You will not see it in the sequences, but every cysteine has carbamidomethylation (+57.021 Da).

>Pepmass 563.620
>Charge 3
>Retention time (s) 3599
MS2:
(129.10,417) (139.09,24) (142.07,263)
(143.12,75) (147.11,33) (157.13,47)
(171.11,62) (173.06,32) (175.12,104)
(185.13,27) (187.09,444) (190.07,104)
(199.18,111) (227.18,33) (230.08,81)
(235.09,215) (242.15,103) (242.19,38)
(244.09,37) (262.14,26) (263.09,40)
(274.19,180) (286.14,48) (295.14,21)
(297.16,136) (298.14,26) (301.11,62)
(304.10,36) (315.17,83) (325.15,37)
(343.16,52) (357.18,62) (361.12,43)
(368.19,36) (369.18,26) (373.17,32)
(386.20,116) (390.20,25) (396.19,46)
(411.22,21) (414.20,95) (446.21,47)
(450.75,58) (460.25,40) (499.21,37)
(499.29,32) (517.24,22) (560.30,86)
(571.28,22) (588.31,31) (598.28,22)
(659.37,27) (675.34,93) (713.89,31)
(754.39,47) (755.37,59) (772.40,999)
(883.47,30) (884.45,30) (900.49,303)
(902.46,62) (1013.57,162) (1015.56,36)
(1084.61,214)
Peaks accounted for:
m/z 143.12: internal GI-CO
m/z 157.13: internal IA-CO
m/z 171.11: internal GI
m/z 173.06: internal GD
m/z 175.12: y(1)
m/z 185.13: internal IA
m/z 230.08: internal GDG
m/z 235.09: a(2)
m/z 242.15: internal GIA
m/z 242.19: internal IK
m/z 263.09: b(2)
m/z 274.19: y(2)
m/z 286.14: internal DGI
m/z 304.10: internal MGD
m/z 343.16: internal GDGI
m/z 357.18: internal DGIA
m/z 361.12: internal MGDG
m/z 386.20: y(3)-NH3
m/z 414.20: internal QGEV
m/z 450.75: y(8)^2+
m/z 460.25: y(4)
m/z 499.21: internal PSQGE
m/z 571.28: y(5)-NH3
m/z 588.31: y(5)
m/z 598.28: internal PSQGEV
m/z 675.34: y(6)
m/z 713.89: y(14)^2+
m/z 754.39: y(7)-H2O
m/z 755.37: y(7)-NH3
m/z 772.40: y(7)
m/z 883.47: y(8)-NH3
m/z 900.49: y(8)
m/z 1013.57: y(9)
m/z 1084.61: y(10)
Peptide call: MMGDGIAIKPSQGEVR (confidence 99%)
Monoisotopic mass: 1687.8386 Da | Matched intensity: 60% | Cleavages seen: 10 of 15 | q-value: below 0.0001 | Protein match: PTS system glucose-specific EIICBA component (ptsG, Q99X32) | Residues: 558-573

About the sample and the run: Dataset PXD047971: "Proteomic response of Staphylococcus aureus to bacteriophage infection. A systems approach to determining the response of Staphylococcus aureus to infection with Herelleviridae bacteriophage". The biological material was derived from Staphylococcus aureus. Enzyme used for proteolysis: trypsin. Instrument: Q Exactive HF.